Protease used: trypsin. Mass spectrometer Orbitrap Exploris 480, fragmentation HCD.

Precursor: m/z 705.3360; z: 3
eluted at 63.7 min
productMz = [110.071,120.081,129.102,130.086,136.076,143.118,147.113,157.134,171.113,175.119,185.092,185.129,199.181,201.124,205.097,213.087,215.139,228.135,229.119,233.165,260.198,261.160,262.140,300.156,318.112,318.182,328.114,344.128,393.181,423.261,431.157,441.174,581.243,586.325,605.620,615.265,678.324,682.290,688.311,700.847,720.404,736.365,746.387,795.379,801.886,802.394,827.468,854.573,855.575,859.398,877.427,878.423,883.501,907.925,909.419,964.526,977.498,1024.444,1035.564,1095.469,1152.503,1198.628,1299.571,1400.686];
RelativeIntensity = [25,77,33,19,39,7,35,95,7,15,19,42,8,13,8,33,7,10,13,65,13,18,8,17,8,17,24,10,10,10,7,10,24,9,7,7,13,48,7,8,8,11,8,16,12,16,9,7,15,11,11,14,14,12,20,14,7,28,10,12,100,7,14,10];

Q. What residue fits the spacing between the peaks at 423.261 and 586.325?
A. Observed difference: 163.064. Matching residue: tyrosine (Y). Residue mass: 163.063.

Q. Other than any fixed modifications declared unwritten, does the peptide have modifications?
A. No modification to report.

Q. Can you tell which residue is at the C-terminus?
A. K (lysine).

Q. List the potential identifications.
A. ALDPDMASDYAHQLYYIK, confident, 99%

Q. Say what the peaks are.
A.
a2 157.134
b2 185.129
immonium Y 136.076
y1 147.113
y1-H2O 129.102
immonium H 110.071
int(DPD) 328.114
y1-NH3 130.086
b3 300.156
y13++ 13C 802.394
y7 964.526
y2 260.198
y13++ 801.886
y15++ 907.925
y12++ 736.365
y14++ 859.398
y3 423.261
y11 1400.686
int(PDM) 344.128
y8 1035.564
y4 586.325
y6 827.468
y11++ 700.847
int(DMA) 318.112
y9 1198.628
y15+++ 605.620